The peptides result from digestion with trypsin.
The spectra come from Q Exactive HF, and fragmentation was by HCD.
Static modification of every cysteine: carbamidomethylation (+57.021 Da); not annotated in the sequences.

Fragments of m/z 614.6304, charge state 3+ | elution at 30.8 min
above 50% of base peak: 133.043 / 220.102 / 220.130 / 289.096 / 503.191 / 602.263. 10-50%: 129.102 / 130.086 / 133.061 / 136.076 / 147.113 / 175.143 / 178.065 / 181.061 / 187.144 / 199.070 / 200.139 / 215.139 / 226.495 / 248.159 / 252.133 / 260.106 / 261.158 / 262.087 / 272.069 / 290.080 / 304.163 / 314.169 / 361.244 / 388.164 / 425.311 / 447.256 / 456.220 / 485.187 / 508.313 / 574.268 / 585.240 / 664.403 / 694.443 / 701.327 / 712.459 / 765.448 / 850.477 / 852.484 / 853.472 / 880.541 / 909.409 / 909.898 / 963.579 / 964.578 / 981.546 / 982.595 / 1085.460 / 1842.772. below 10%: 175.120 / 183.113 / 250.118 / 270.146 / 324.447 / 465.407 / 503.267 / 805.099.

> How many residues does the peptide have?
Number of residues: 16.

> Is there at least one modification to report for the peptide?
Nope.

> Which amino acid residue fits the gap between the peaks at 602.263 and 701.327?
Gap: 99.064 | Match: valine (V) | Residue mass: 99.068

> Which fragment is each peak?
* 129.102 = y1-H2O
* 130.086 = y1-NH3
* 133.043 = a1
* 147.113 = y1
* 187.144 = int LT-CO
* 215.139 = int LT
* 248.159 = y2
* 260.106 = int VC
* 261.158 = int FL
* 262.087 = int CE-CO
* 272.069 = b2-NH3
* 289.096 = b2
* 290.080 = int CE
* 304.163 = int GVF
* 314.169 = int VDV
* 361.244 = y3
* 388.164 = b3
* 503.191 = b4
* 508.313 = y4
* 574.268 = a5
* 602.263 = b5
* 664.403 = y6
* 701.327 = b6
* 765.448 = y7
* 852.484 = y8

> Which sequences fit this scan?
CQVDVVCESTGVFLTK
Estimated confidence: secure, 99%
Lower-ranked matches: none close

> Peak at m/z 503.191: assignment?
At m/z 503.191 the ion is b4, which denotes the first 4 residues (CQVD), charge 1+.

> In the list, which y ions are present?
y1, y2, y3, y4, y6, y7 and y8.